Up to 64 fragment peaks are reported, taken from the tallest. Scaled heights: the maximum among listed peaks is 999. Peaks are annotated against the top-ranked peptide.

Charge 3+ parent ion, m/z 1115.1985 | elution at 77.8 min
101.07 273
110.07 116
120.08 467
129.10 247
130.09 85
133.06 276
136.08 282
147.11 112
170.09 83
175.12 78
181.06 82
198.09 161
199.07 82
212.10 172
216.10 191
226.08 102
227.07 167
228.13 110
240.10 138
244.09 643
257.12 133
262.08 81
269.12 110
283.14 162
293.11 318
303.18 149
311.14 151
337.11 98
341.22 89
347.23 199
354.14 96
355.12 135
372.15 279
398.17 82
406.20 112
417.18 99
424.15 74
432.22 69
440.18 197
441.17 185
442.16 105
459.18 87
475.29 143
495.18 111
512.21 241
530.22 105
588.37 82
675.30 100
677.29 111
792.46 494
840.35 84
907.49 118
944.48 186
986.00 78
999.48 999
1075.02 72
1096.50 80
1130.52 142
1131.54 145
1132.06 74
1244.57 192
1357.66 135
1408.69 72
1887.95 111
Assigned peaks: {"y1 +K": 147.11, "y3 +SL": 347.23, "y4 +Q": 475.29, "y5 +I": 588.37, "y7 +GF": 792.46, "y8 +N(+0.98)": 907.49, "y16": 1887.95, "y16²⁺": 944.48, "y18²⁺ +NM(+15.99)": 1075.02, "b2 +DQ": 244.09, "b3 +Q": 372.15, "b4 +S": 459.18, "b5 +A": 530.22, "b6 +F": 677.29, "b7 +Y": 840.35, "y1-H2O": 129.10, "y1-NH3": 130.09, "b2-H2O": 226.08, "b2-NH3": 227.07, "b3-H2O": 354.14, "b3-NH3": 355.12, "b4-H2O": 441.17, "b4-NH3": 442.16, "b5-H2O": 512.21, "a2": 216.10, "int. PN": 212.10, "int. LN": 228.13, "int. QQ": 257.12, "int. NM(+15.99)": 262.08, "int. FY-CO": 283.14, "int. YE": 293.11, "int. FY": 311.14, "int. ILN": 341.22, "int. YEI": 406.20, "int. FYE": 440.18, "imm Q": 101.07, "imm F": 120.08, "imm Y": 136.08}
Assignment: DQQSAFYEILNM(+15.99)PNLNEEQRN(+0.98)GFIQSLK
Conf.: 95%
Modified residues: oxidation on M12 and deamidation on N21
Monoisotopic mass: 3342.5827 Da
Mass error: -2.7 ppm
Matched intensity: 64%
Bond coverage: 14 of 27
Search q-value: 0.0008
From protein: Immunoglobulin G-binding protein A (spa, P38507)
Protein's organism: Staphylococcus aureus
Precursor neutral mass: 3342.574 Da
Order not fixed by the main ion series: D1-Q2, E8-L10, N11-M12, P13-R20, G22-F23, S26-L27

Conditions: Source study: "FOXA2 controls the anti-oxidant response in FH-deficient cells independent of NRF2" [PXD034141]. The sample derives from Mus musculus. The sample: strain: Fh1fl/fl cell line; material: cells; genotype: wild type (Fh1 floxed); time: 48 hours culture; extract: RIME immunoprecipitation, on-bead tryptic digest. Proteins were subjected to digestion with trypsin. These are HCD spectra acquired on Q Exactive HF.